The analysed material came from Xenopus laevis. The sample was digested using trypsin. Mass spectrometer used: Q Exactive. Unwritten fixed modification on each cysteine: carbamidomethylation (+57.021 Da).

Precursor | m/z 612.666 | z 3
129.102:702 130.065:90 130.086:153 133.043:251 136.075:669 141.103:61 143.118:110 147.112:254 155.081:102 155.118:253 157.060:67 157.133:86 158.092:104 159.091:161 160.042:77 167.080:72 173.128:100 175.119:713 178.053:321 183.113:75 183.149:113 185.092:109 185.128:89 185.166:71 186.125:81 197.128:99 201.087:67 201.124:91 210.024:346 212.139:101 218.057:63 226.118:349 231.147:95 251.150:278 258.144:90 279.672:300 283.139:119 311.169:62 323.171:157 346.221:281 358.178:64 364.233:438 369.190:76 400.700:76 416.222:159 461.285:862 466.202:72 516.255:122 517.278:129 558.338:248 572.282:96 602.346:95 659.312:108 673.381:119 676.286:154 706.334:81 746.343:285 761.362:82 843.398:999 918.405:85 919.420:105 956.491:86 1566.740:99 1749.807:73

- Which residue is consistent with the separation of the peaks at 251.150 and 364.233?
  gap=113.083; residue=leucine or isoleucine (L/I); residue mass=113.084

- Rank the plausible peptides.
  HLLPPPPQLPSSYYAR
P(correct): 99%
Alternatives: n/a

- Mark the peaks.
  843.398 → y7
461.285 → b4
175.119 → y1
136.075 → imm. Y
364.233 → b3
226.118 → PQ internal
279.672 → b5 2+
746.343 → y6
346.221 → b3-H2O
251.150 → b2
558.338 → b5
323.171 → PPQ internal
517.278 → PPPPQ internal
185.092 → PS internal
659.312 → y5
158.092 → y1-NH3
572.282 → y4
231.147 → b4 2+
167.080 → PS-H2O internal

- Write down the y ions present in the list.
  y1, y4, y5, y6 and y7.

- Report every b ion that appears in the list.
  b2, b3, b4 and b5.

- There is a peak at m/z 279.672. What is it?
  At m/z 279.672 the ion is b5 2+, which denotes the first 5 residues (HLLPP), charge 2+.